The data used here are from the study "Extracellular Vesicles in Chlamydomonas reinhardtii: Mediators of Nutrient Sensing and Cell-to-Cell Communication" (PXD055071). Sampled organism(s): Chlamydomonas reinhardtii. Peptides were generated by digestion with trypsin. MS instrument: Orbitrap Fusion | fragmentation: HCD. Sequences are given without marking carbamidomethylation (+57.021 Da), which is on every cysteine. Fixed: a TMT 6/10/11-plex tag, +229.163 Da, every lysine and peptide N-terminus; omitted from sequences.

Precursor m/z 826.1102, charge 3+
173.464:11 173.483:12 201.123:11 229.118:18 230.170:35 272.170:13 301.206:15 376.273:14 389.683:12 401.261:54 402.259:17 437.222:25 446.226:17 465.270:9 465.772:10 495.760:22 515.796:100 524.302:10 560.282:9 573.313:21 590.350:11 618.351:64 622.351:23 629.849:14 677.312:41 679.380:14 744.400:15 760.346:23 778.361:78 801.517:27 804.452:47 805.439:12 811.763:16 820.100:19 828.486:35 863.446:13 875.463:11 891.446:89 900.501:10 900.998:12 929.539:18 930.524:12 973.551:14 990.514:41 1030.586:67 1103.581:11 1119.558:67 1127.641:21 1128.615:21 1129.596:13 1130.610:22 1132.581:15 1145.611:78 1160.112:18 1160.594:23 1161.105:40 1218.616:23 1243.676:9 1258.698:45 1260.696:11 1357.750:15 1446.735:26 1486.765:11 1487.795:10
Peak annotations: y8++ 515.796, b6+ 891.446, b5+ 778.361, y9+ 1145.611, b8+ 1119.558, y8+ 1030.586, y5++ 401.261, y10+ 1258.698, b4+ 677.312, b7+ 990.514, cleaved tag 230.170, y5+ 801.517, b11+ 1446.735, b9+ 1218.616, b5-H2O+ 760.346, y9++ 573.313, parent-H2O+++ 820.100, internal VE 229.118, b2+ 402.259, b1+ 301.206, y11+ 1357.750, y7+ 973.551, y10++ 629.849, y11++ 679.380, y2+ 272.170, a6+ 863.446, y15++ iso1 900.998, internal VE-CO 201.123, y15++ 900.501
Peptide call: ATCDTIVEVLN(deam)GGDATKPR
Chance of being right: 0.99
PTMs: deamidation on N11; Molecular formula: C99[13C]8H180N26[15N]2O36S; Monoisotopic mass: 2475.3045 Da; Bond coverage: 13 of 18; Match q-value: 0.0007; Observed mass: 2475.309 Da; Residues the ladder does not order: C3-D4, G13-D14, A15-K17, P18-R19